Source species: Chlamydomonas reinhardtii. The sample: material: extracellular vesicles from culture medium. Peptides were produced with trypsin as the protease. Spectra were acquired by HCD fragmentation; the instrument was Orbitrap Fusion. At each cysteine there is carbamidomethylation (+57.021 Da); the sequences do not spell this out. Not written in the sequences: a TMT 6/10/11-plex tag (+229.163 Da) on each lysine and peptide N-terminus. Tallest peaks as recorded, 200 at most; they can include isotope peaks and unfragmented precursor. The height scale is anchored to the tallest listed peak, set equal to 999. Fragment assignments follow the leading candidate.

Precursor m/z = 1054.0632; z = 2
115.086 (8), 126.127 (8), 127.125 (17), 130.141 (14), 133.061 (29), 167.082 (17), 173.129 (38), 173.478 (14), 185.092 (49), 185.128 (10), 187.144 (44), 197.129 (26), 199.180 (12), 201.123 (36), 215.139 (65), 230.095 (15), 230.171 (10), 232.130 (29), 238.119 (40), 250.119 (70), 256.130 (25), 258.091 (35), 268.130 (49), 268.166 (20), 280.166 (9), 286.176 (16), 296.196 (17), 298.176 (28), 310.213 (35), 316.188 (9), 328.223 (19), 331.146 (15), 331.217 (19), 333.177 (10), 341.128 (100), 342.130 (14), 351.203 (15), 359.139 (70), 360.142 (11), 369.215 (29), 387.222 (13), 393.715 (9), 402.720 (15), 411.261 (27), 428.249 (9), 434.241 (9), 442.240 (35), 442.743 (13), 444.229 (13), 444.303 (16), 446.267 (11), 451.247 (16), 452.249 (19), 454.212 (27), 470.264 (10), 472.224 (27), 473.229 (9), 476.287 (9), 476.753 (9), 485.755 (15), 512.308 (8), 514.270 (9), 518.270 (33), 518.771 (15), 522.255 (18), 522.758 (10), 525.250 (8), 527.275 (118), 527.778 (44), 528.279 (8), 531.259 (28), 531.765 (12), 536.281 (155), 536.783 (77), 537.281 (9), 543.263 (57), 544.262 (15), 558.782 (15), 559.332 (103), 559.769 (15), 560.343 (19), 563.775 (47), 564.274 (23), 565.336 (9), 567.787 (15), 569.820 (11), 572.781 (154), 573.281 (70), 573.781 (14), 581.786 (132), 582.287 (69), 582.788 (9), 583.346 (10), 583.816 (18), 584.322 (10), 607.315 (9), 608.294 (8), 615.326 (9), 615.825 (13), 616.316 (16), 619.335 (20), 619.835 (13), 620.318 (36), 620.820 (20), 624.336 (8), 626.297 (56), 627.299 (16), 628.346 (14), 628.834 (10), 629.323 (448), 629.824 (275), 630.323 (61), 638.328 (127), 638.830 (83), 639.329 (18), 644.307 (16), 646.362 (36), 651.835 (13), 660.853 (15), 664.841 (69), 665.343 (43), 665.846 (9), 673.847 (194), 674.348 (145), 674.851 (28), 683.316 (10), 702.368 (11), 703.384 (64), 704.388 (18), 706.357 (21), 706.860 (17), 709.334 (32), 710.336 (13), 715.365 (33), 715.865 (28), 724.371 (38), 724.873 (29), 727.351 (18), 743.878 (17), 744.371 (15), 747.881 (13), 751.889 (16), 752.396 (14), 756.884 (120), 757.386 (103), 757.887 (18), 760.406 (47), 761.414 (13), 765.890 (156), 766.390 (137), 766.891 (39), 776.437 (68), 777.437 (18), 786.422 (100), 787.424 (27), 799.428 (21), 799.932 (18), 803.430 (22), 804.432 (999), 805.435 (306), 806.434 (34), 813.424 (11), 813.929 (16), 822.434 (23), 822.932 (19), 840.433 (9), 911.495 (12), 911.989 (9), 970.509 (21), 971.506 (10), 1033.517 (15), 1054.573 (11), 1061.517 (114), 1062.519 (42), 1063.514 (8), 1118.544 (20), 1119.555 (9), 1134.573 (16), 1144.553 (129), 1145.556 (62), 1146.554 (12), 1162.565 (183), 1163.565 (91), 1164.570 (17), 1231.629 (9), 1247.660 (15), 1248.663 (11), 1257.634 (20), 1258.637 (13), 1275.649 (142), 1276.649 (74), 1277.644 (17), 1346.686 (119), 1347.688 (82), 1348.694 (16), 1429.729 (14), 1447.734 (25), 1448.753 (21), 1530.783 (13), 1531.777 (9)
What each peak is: 133.061 -> y1; 232.130 -> y2; 333.177 -> y3; 446.267 -> y4; 331.217 -> b1; 444.303 -> b2; 559.332 -> b3; 646.362 -> b4; 703.384 -> b5; 804.432 -> b6; 1061.517 -> b8; 1162.565 -> b9; 1275.649 -> b10; 1346.686 -> b11; 1447.734 -> b12; 428.249 -> y4-H2O; 628.346 -> b4-H2O; 786.422 -> b6-H2O; 1144.553 -> b9-H2O; 1257.634 -> b10-H2O; 1429.729 -> b12-H2O; 1530.783 -> b13-H2O; 776.437 -> a6; 1033.517 -> a8; 1134.573 -> a9; 1247.660 -> a10; 238.119 -> int. GTP-H2O; 256.130 -> int. GTP; 268.166 -> int. TLA-H2O; 286.176 -> int. TLA; 298.176 -> int. TTL-H2O; 310.213 -> int. TLL-H2O; 316.188 -> int. TTL; 328.223 -> int. TLL; 341.128 -> int. TPC-H2O; 359.139 -> int. TPC; 387.222 -> int. TLAT; 472.224 -> int. PCTL; 543.263 -> int. PCTLA; 644.307 -> int. PCTLAT; 230.171 -> cleaved tag; 126.127 -> tag reporter; 127.125 -> tag reporter; 130.141 -> tag reporter; 342.130 -> int. TPC-H2O iso1; 360.142 -> int. TPC iso1; 473.229 -> int. PCTL iso1; 544.262 -> int. PCTLA iso1; 704.388 -> b5 iso1; 777.437 -> a6 iso1; 787.424 -> b6-H2O iso1; 805.435 -> b6 iso1; 806.434 -> b6 iso2; 1062.519 -> b8 iso1; 1063.514 -> b8 iso2; 1145.556 -> b9-H2O iso1; 1146.554 -> b9-H2O iso2; 1163.565 -> b9 iso1; 1164.570 -> b9 iso2; 1248.663 -> a10 iso1; 1258.637 -> b10-H2O iso1; 1276.649 -> b10 iso1; 1277.644 -> b10 iso2; 1347.688 -> b11 iso1; 1348.694 -> b11 iso2; 1531.777 -> b13-H2O iso1
Best match: TLDSGTPCTLATTLLTVN
How sure: confident, 99%
Elemental formula: C87[13C]4H156N21[15N]O32S; Monoisotopic mass: 2106.1081 Da; Backbone bonds with an ion: 15 of 17; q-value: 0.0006; Measured neutral mass: 2106.112 Da